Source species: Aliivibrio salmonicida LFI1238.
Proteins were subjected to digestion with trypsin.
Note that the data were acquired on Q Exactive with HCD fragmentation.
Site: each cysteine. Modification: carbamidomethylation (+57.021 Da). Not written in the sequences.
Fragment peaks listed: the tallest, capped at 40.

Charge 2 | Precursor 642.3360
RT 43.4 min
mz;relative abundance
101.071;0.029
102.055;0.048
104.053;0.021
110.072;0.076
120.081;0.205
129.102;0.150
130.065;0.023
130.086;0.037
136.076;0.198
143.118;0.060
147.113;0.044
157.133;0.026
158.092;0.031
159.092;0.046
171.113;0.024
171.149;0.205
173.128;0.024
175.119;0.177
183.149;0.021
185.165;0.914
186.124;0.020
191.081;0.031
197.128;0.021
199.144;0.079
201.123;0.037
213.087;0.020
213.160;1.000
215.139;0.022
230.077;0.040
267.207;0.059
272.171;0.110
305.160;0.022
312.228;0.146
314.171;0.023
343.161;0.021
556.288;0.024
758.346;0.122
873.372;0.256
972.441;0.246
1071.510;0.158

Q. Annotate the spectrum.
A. 175.12 -> y1 +R, 556.29 -> y4 +SFF, 758.35 -> y6 +DS, 873.37 -> y7 +D, 972.44 -> y8 +V, 1071.51 -> y9 +V, 213.16 -> b2 +VL, 312.23 -> b3 +V, 158.09 -> y1-NH3, 305.16 -> y2-NH3, 185.17 -> a2, 171.15 -> int VV-CO, 199.14 -> int VV, 314.17 -> int VVD, 120.08 -> imm. F

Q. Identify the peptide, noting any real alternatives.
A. VLVVDDSSFFR
Conf.: secure